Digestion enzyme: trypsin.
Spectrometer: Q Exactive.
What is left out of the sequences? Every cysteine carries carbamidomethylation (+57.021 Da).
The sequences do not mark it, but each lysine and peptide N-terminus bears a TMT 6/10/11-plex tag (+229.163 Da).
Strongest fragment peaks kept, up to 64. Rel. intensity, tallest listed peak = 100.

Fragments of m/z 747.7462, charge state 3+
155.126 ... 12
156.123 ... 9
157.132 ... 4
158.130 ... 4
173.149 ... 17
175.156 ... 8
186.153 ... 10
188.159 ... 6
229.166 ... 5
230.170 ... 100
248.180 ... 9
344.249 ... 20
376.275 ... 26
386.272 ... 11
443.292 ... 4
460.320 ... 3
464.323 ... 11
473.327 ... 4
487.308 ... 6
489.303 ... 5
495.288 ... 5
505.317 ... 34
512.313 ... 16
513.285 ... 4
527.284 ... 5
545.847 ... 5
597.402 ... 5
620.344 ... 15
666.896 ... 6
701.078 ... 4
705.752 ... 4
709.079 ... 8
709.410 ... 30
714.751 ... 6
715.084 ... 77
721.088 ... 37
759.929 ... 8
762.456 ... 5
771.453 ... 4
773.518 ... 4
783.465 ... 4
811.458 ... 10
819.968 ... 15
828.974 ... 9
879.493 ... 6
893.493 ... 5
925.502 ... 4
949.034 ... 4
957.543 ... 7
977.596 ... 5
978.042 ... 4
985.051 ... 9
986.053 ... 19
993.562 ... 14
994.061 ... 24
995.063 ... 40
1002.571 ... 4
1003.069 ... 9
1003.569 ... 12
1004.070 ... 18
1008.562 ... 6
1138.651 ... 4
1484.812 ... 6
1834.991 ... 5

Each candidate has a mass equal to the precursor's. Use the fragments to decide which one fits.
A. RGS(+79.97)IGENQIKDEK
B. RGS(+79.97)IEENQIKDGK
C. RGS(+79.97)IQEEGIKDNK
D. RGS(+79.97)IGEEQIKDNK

Selected: A, RGS(+79.97)IGENQIKDEK.

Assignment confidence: 0.99
Matched peaks: 230.170 whole tag, 715.084 prec-H3PO4^3, 505.317 y2, 376.275 y1, 512.313 b3-H3PO4, 819.968 b11-H3PO4^2, 620.344 y3, 386.272 b1, 759.929 y9^2, 666.896 y7^2, 487.308 y2-H2O, 879.493 y12-H3PO4^2, 527.284 b8-H3PO4^2, 762.456 b10-H3PO4^2, 977.596 y4, 545.847 y5^2, 489.303 y4^2, 925.502 b7-H3PO4, 443.292 b2